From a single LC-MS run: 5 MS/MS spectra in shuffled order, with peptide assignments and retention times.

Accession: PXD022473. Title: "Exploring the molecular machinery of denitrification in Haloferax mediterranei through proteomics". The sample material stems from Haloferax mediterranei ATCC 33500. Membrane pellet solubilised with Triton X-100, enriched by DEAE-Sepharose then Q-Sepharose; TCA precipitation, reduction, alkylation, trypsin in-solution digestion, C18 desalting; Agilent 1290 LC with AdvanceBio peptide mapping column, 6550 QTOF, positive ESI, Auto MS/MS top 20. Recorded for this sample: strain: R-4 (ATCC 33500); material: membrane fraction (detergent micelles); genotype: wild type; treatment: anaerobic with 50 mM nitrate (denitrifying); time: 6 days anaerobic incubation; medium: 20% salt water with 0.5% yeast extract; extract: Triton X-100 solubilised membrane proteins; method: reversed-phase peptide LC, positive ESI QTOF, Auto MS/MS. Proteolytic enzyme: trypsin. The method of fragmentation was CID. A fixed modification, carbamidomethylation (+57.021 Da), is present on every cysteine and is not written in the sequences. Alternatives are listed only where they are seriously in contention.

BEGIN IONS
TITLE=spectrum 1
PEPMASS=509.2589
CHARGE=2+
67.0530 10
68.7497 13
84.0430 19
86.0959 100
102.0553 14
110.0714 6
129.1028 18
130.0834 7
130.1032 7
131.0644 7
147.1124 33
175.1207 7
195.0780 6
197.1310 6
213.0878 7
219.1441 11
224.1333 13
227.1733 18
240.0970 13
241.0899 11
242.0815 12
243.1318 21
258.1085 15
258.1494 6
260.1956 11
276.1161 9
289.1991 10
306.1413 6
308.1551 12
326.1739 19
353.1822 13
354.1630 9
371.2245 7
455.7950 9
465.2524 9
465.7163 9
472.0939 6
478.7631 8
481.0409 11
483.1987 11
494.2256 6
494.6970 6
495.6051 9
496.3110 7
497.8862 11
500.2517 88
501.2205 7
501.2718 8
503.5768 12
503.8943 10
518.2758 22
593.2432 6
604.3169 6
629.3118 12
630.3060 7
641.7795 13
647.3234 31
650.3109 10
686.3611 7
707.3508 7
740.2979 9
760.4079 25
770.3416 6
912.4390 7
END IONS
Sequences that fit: {"QEIEEELK": "99%"}
Assigned peaks: 147.1124 y1, 260.1956 y2, 518.2758 y4, 647.3234 y5, 760.4079 y6, 258.1085 b2, 129.1028 y1-H2O, 371.2245 y3-H2O, 629.3118 y5-H2O, 240.0970 b2-H2O, 353.1822 b3-H2O, 354.1630 b3-NH3, 740.2979 b6-H2O, 500.2517 parent-H2O 2+, 243.1318 internal EI, 501.2205 internal EIEE, 84.0430 Imm-E-H2O, 86.0959 Imm-L/I, 102.0553 Imm-E
tR = 31.6 min

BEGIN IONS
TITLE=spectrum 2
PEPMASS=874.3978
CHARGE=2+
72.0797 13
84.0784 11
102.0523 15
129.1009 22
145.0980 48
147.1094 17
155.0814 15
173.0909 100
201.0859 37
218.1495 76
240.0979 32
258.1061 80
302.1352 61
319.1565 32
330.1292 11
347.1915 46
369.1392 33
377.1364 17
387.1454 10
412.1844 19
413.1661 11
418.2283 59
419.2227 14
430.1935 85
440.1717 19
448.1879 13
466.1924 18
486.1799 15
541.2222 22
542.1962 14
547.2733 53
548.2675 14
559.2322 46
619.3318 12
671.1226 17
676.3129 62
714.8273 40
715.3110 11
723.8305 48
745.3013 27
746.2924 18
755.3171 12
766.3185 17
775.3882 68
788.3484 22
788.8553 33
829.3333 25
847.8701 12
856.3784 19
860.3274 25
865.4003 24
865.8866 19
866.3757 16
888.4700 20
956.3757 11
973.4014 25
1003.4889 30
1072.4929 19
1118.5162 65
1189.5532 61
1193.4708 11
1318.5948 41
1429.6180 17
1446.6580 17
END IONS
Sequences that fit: {"TAEQEADDIVEEAEAK": "99%"}
Assigned peaks: 218.1495 y2, 347.1915 y3, 418.2283 y4, 547.2733 y5, 676.3129 y6, 775.3882 y7, 888.4700 y8, 1003.4889 y9, 1118.5162 y10, 1189.5532 y11, 1318.5948 y12, 1446.6580 y13, 723.8305 y13 2+, 788.3484 y14 2+, 173.0909 b2, 302.1352 b3, 430.1935 b4, 559.2322 b5, 745.3013 b7, 860.3274 b8, 973.4014 b9, 1072.4929 b10, 129.1009 y1-H2O, 1429.6180 y13-NH3, 714.8273 y13-H2O 2+, 715.3110 y13-NH3 2+, 155.0814 b2-H2O, 412.1844 b4-H2O, 413.1661 b4-NH3, 541.2222 b5-H2O, 956.3757 b9-NH3, 145.0980 a2, 865.4003 parent-H2O 2+, 865.8866 parent-NH3 2+, 201.0859 internal AE, 240.0979 internal EQ-H2O, 258.1061 internal EQ, 330.1292 internal EEA, 72.0797 Imm-V, 788.8553 y14 2+ 13C
tR = 61.5 min

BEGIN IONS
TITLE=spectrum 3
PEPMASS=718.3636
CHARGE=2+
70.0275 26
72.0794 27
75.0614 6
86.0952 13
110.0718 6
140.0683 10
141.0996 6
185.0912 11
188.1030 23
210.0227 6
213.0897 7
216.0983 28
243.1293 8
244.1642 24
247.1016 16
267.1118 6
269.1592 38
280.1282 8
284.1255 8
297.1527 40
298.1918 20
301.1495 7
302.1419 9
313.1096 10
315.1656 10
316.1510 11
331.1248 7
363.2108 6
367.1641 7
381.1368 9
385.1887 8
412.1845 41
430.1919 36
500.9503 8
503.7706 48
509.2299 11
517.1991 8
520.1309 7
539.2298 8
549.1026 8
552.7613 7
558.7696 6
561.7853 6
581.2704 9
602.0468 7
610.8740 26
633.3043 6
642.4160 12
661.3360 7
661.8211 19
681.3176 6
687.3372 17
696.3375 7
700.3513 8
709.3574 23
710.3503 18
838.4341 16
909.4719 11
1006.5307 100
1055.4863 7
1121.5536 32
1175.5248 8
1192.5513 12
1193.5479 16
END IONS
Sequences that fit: {"GGTVDPATLNEHPK": "99%"}
Assigned peaks: 244.1642 y2, 838.4341 y7, 909.4719 y8, 1006.5307 y9, 503.7706 y9 2+, 1121.5536 y10, 661.3360 y12 2+, 216.0983 b3, 315.1656 b4, 430.1919 b5, 1055.4863 b11, 1192.5513 b12, 363.2108 y3-H2O, 552.7613 y10-NH3 2+, 297.1527 b4-H2O, 412.1845 b5-H2O, 509.2299 b6-H2O, 681.3176 b8-H2O, 1175.5248 b12-NH3, 188.1030 a3, 709.3574 parent-H2O 2+, 316.1510 internal TVD, 72.0794 Imm-V, 86.0952 Imm-L/I, 110.0718 Imm-H, 1193.5479 b12 13C
tR = 30.4 min

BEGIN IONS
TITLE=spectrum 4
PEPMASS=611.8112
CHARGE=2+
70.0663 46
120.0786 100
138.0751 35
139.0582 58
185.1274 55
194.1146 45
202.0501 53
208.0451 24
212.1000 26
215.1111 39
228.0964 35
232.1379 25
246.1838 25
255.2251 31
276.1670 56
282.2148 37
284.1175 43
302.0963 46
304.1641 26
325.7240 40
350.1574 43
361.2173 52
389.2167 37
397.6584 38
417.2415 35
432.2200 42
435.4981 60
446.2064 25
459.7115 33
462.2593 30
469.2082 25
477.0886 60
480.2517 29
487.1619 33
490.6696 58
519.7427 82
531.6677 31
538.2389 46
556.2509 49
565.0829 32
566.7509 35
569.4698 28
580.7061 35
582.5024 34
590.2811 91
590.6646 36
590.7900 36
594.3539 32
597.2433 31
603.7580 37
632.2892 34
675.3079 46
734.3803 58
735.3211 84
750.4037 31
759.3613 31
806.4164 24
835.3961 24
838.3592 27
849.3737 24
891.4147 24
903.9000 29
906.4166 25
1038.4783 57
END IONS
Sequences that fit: {"LAFGVSDTEAGR": "90%"}
Assigned peaks: 232.1379 y2, 432.2200 y4, 735.3211 y7, 891.4147 y9, 446.2064 y9 2+, 1038.4783 y10, 519.7427 y10 2+, 185.1274 b2, 389.2167 b4, 215.1111 y2-NH3, 304.1641 internal FGV, 120.0786 Imm-F
tR = 46.4 min

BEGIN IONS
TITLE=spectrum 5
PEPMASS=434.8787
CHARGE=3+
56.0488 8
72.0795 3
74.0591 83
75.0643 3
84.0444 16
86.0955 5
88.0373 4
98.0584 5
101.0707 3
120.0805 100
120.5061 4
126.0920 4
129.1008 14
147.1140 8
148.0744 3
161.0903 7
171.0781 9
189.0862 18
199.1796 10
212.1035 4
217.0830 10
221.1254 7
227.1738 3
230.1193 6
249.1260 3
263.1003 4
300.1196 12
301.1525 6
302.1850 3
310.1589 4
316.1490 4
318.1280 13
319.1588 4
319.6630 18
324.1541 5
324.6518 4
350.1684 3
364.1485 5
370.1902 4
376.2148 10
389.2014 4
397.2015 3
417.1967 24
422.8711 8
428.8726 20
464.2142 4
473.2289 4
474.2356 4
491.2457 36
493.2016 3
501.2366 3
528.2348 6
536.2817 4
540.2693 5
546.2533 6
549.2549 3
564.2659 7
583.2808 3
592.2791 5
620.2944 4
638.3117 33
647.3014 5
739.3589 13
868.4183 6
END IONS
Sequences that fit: {"TSEVFTFDTQK": "99%"}
Assigned peaks: 147.1140 y1, 74.0591 y1 2+, 376.2148 y3, 491.2457 y4, 638.3117 y5, 319.6630 y5 2+, 739.3589 y6, 370.1902 y6 2+, 189.0862 b2, 318.1280 b3, 417.1967 b4, 564.2659 b5, 129.1008 y1-H2O, 473.2289 y4-H2O, 620.2944 y5-H2O, 868.4183 y7-H2O, 549.2549 y9-NH3 2+, 592.2791 y10-H2O 2+, 171.0781 b2-H2O, 300.1196 b3-H2O, 546.2533 b5-H2O, 647.3014 b6-H2O, 161.0903 a2, 389.2014 a4, 428.8726 parent-H2O 3+, 217.0830 internal SE, 263.1003 internal FD, 316.1490 internal SEV, 364.1485 internal TFD, 72.0795 Imm-V, 84.0444 Imm-E-H2O, 101.0707 Imm-Q, 120.0805 Imm-F
tR = 54.1 min